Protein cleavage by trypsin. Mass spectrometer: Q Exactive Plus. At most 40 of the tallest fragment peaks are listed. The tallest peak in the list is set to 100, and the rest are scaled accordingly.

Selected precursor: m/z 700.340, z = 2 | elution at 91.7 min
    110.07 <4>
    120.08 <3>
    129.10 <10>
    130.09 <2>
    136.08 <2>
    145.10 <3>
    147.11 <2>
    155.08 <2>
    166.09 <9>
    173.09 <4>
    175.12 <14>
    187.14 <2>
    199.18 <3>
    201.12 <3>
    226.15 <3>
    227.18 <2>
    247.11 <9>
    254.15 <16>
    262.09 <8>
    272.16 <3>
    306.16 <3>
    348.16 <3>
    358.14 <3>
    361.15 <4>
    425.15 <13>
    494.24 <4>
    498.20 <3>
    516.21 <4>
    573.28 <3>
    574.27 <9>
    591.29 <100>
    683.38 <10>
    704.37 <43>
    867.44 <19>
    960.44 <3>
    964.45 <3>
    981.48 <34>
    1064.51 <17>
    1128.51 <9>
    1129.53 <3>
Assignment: ATVM(ox)NYLPTSMR
Estimated confidence: very strong, 99%
Modified residues: oxidation on M4
Theoretical neutral mass: 1398.6636 Da
Order not fixed by the main ion series: A1-T2, T9-S10
Fragment matches:
591.29 y5
704.37 y6
981.48 y8
867.44 y7
1064.51 y9-CH4SO
254.15 b3-H2O
175.12 y1
425.15 internal-M(ox)NY
247.11 internal-VM(ox)
1128.51 y9
574.27 y5-NH3
262.09 internal-M(ox)N
494.24 y4
516.21 b5-NH3
173.09 b2
361.15 internal-VM(ox)N
964.45 y8-NH3
201.12 internal-TV
272.16 b3
306.16 y2
348.16 internal-TVM(ox)
573.28 y5-H2O
145.10 a2
136.08 Imm-Y
155.08 b2-H2O